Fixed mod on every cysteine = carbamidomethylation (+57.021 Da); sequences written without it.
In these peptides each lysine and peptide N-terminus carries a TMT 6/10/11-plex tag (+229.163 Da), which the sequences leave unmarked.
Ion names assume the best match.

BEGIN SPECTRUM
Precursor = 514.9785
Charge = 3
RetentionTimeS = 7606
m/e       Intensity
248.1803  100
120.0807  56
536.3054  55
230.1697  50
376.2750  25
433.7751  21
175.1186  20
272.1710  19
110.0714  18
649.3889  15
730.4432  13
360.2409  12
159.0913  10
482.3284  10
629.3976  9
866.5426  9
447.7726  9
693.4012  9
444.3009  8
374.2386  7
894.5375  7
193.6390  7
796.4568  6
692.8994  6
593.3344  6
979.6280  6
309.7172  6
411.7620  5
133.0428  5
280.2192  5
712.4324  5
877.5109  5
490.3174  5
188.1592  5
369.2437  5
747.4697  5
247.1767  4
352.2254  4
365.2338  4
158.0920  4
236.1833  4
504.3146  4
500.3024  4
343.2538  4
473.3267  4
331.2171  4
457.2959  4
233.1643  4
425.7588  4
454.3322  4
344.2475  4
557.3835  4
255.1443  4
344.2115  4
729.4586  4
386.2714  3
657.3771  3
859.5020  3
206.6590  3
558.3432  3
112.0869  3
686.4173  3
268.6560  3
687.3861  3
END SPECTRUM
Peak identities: 376.2750 y1 +K, 536.3054 y2 +C, 268.6560 y2++, 649.3889 y3 +I, 796.4568 y4 +F, 386.2714 b1 +R, 193.6390 b1++, 747.4697 b4 +IFT, 374.2386 b4++, 894.5375 b5 +F, 447.7726 b5++, 504.3146 b6++ +I, 482.3284 b2-NH3, 629.3976 b3-NH3, 729.4586 b4-H2O, 730.4432 b4-NH3, 365.2338 b4-H2O++, 877.5109 b5-NH3, 866.5426 a5, 112.0869 imm R-NH3, 120.0807 imm F, 133.0428 imm C(cam), 230.1697 whole tag
Best match: RIFTFICK
Assignment confidence: very high, 99%
Mods: only the fixed ones
Chemical formula: C67[13C]8H121N15[15N]2O15S
Theoretical neutral mass: 1541.9158 Da
Cleavages seen: 5 of 7
Protein match: PTB domain-containing engulfment adapter protein 1 (Gulp1, Q8K2A1)
Location: 109-116
Neutral mass: 1541.914 Da

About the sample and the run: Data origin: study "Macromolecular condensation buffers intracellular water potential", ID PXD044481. Sample from Mus musculus. Sample conditions: material: primary lung fibroblasts; tmt channels: control, hypoosmotic, hyperosmotic, low temperature, high temperature (duplicates) mixed in one run. The protein sample was treated with trypsin for digestion. Instrument: Q Exactive (fragmentation by HCD).